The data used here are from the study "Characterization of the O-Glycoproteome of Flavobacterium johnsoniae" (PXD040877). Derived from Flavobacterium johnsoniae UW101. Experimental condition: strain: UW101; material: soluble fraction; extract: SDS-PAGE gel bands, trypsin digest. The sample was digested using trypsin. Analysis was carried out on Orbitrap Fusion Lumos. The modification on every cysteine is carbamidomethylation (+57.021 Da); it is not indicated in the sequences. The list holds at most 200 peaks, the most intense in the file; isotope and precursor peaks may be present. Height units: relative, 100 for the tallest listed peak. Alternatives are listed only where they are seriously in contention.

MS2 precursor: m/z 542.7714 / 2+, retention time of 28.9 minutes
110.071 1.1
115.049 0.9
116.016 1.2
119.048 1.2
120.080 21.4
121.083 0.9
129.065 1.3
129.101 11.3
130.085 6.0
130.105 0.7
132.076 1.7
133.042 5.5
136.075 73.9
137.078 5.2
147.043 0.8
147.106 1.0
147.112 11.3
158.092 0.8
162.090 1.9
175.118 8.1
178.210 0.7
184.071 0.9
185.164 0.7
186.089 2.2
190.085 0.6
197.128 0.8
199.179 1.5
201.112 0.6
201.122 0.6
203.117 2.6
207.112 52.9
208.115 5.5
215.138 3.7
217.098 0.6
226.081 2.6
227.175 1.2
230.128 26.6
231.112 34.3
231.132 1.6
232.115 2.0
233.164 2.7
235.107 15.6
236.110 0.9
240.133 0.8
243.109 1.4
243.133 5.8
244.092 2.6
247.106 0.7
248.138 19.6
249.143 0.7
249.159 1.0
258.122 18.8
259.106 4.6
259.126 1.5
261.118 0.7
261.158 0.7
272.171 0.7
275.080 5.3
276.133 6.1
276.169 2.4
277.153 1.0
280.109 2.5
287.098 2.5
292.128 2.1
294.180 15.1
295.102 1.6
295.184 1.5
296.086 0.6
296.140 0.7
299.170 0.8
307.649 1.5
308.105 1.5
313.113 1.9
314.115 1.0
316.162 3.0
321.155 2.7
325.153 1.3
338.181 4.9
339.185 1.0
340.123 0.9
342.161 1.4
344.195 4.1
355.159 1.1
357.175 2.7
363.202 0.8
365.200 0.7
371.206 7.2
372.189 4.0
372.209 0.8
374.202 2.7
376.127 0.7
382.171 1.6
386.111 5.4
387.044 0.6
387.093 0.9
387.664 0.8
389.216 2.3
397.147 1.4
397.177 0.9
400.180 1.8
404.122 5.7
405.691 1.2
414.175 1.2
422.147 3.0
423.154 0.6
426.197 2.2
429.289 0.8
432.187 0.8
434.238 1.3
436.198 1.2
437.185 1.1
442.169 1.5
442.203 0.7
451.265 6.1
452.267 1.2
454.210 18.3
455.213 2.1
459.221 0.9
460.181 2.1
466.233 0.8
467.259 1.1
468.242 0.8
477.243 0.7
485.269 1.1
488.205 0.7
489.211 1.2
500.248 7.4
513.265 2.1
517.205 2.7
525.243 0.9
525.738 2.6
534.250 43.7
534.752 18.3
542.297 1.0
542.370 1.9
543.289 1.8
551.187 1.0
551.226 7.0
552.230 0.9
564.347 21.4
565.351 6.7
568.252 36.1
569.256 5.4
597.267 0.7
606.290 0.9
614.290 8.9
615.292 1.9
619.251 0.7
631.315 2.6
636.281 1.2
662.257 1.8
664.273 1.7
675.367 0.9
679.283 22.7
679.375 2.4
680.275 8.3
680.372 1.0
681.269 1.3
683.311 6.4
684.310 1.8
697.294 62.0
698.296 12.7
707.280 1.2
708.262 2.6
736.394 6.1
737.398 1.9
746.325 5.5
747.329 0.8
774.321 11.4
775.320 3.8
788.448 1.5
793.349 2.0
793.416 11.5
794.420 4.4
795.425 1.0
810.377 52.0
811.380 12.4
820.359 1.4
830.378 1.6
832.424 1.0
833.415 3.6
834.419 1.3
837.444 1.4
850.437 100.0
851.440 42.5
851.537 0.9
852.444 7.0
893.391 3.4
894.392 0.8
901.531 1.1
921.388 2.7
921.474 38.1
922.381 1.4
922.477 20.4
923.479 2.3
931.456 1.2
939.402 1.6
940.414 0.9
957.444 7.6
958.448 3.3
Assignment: YAGGGDLLYR
Probability correct: 99%
PTMs: none
Error: -6.1 ppm
Explained intensity: 38%
Bonds covered: 9 of 9
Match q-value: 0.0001
Source protein: Anti-sigma regulatory factor, serine/threonine protein kinase (Fjoh_3134, A5FF68)
Residues: 54-63
Residues whose order the peaks leave open: none
Fragment matches: 175.118 = y1; 338.181 = y2; 451.265 = y3; 564.347 = y4; 679.375 = y5; 736.394 = y6; 793.416 = y7; 850.437 = y8; 921.474 = y9; 235.107 = b2; 292.128 = b3; 158.092 = y1-NH3; 321.155 = y2-NH3; 434.238 = y3-NH3; 832.424 = y8-H2O; 833.415 = y8-NH3; 217.098 = b2-H2O; 207.112 = a2; 243.109 = int(AGGG); 287.098 = int(GGGD); 136.075 = imm Y; 137.078 = imm Y M+1; 208.115 = a2 M+1; 236.110 = b2 M+1; 339.185 = y2 M+1; 452.267 = y3 M+1; 565.351 = y4 M+1; 737.398 = y6 M+1; 794.420 = y7 M+1; 795.425 = y7 M+2; 834.419 = y8-NH3 M+1; 851.440 = y8 M+1; 852.444 = y8 M+2; 922.477 = y9 M+1; 923.479 = y9 M+2
Another precursor seems to contribute: QFIENCFK, charge 2, m/z 543.25; its peaks: 147.112 = y1; 276.133 = b2; 294.180 = y2; 389.216 = b3; 454.210 = y3; 568.252 = y4; 697.294 = y5; 810.377 = y6; 939.402 = b7; 957.444 = y7